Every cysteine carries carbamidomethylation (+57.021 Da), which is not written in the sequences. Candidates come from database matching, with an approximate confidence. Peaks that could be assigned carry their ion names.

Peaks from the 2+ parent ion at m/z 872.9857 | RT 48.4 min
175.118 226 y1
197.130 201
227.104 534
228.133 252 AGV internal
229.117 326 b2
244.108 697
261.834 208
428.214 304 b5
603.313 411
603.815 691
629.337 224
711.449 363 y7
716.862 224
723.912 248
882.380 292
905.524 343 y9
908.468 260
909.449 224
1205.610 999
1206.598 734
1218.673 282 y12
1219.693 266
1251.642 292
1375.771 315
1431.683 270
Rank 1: DIAAGVEALGHPLVAGVR - 0.90
Formula: C77H129N23O23
Calculated monoisotopic mass: 1743.9632 Da
Mass error: -3.6 ppm
Explained intensity: 23%
Backbone bonds with an ion: 6 of 17
Species: Amycolatopsis mediterranei
Precursor neutral mass: 1743.957 Da
Residues the ladder does not order: D1-I2, A3-G5, E7-L9, G10-H11, P12-V17

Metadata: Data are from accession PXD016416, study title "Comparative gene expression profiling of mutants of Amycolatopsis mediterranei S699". Species: Amycolatopsis mediterranei S699. Cells lysed in SDS/DTT buffer with heat-freeze cycles and bead beating, acetone/TCA precipitation, trypsin digestion (in-solution or in-gel), nanoLC C18 reversed-phase with data-dependent MS/MS on an Orbitrap. Sample details: material: cells. Digest: trypsin. The instrument was Q Exactive.